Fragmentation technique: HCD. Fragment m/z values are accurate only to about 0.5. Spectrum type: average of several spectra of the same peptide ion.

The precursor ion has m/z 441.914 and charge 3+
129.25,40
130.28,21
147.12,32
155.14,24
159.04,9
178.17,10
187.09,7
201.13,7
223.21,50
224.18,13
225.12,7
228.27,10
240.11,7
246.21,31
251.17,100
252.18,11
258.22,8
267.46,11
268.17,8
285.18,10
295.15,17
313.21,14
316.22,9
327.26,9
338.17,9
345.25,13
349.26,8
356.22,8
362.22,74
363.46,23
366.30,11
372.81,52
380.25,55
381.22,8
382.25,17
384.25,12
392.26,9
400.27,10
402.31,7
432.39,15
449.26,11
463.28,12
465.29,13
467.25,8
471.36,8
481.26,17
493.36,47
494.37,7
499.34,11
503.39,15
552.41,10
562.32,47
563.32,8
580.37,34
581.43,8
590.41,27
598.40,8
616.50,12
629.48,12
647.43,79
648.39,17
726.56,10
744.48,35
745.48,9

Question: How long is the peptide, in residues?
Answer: It contains 13 residues.

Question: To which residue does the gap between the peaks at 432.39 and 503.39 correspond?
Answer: The gap equals 71.00 and corresponds to alanine (A), which has a residue mass of 71.04.

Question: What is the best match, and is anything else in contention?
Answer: HLELSPGSASVVK (prob. 99%)

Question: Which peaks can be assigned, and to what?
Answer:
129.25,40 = y(1)-H2O
130.28,21 = ?
147.12,32 = y(1)
155.14,24 = ?
159.04,9 = ?
178.17,10 = ?
187.09,7 = ?
201.13,7 = ?
223.21,50 = a(2)
224.18,13 = ?
225.12,7 = ?
228.27,10 = y(2)-H2O
240.11,7 = ?
246.21,31 = y(2)
251.17,100 = b(2)
252.18,11 = ?
258.22,8 = ?
267.46,11 = ?
268.17,8 = ?
285.18,10 = ?
295.15,17 = ?
313.21,14 = ?
316.22,9 = ?
327.26,9 = y(3)-H2O
338.17,9 = ?
345.25,13 = y(3)
349.26,8 = ?
356.22,8 = ?
362.22,74 = b(3)-H2O
363.46,23 = ?
366.30,11 = ?
372.81,52 = y(8) 2+
380.25,55 = b(3)
381.22,8 = b(3) iso1
382.25,17 = ?
384.25,12 = ?
392.26,9 = ?
400.27,10 = ?
402.31,7 = b(8)-H2O 2+
432.39,15 = y(4)
449.26,11 = ?
463.28,12 = ?
465.29,13 = a(4)
467.25,8 = ?
471.36,8 = ?
481.26,17 = b(10)-H2O 2+
493.36,47 = b(4)
494.37,7 = b(4) iso1
499.34,11 = ?
503.39,15 = y(5)
552.41,10 = a(5)
562.32,47 = b(5)-H2O
563.32,8 = b(5)-H2O iso1
580.37,34 = b(5)
581.43,8 = b(5) iso1
590.41,27 = y(6)
598.40,8 = ?
616.50,12 = ?
629.48,12 = ?
647.43,79 = y(7)
648.39,17 = y(7) iso1
726.56,10 = ?
744.48,35 = y(8)
745.48,9 = y(8) iso1

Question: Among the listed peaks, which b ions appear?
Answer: b2, b3, b4 and b5.

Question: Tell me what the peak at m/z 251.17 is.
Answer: The peak at m/z 251.17 is assigned to b(2), which represents the first 2 residues (HL), charge 1+.

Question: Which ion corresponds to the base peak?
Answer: m/z 251.17 is identified as b(2), representing the first 2 residues (HL), charge 1+.

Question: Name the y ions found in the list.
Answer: y1, y2, y3, y4, y5, y6, y7 and y8.